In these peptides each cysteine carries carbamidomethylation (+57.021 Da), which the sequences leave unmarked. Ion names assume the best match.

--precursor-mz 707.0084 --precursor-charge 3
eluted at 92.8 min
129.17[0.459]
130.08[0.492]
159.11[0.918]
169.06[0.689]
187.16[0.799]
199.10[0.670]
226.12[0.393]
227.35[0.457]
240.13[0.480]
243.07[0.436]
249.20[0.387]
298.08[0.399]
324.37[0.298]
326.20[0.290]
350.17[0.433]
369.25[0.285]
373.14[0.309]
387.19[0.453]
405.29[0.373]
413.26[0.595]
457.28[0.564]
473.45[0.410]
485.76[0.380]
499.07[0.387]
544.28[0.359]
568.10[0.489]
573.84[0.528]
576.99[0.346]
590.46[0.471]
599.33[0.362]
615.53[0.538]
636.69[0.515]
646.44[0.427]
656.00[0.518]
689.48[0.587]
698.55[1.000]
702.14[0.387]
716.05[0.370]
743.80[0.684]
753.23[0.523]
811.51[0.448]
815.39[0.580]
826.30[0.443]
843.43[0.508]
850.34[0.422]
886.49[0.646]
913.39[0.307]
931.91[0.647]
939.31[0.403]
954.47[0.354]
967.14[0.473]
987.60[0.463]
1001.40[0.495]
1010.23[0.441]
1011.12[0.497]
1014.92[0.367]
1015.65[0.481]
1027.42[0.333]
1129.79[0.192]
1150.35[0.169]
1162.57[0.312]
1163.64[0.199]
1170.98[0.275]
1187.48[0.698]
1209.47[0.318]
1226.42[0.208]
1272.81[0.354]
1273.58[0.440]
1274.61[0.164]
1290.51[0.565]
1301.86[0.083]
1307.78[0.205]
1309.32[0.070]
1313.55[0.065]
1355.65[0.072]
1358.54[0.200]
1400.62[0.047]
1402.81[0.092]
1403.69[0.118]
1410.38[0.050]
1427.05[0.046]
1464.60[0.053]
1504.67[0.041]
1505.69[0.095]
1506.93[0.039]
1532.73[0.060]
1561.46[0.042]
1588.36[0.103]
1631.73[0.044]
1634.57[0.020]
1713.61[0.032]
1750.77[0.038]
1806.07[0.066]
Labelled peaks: [(159.11, "a2"), (187.16, "b2"), (931.91, "y16++"), (886.49, "y8"), (413.26, "y3"), (815.39, "y7"), (1290.51, "y11"), (615.53, "y5 or b6"), (753.23, "y13++ or b14++"), (1015.65, "y9"), (967.14, "y17++"), (129.17, "y1-H2O"), (544.28, "y4"), (1162.57, "y10"), (373.14, "b4"), (1163.64, "y10 isotope"), (1403.69, "y12")]
Suggested sequence: VSADLETIQM[Oxidation]T[Formyl]ASLAMHEK - favoured or VSADLETIQM[Oxidation]TAS[Formyl]LAMHEK - outside chance
Too few site-determining ions to place the modification firmly.
Source protein: Vitellogenin 4 precursor (vtg4, A0A8M1NAN4); Position in protein: 406-424; Protein's organism: Danio rerio

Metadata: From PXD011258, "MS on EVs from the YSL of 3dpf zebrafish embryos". The sample was sourced from Danio rerio. Conditions of this sample: material: extracellular vesicles. Protein digestion was performed with trypsin. Fragmentation: HCD; instrument: LTQ Orbitrap. Fragment masses are of low resolution, good to about 0.5 m/z.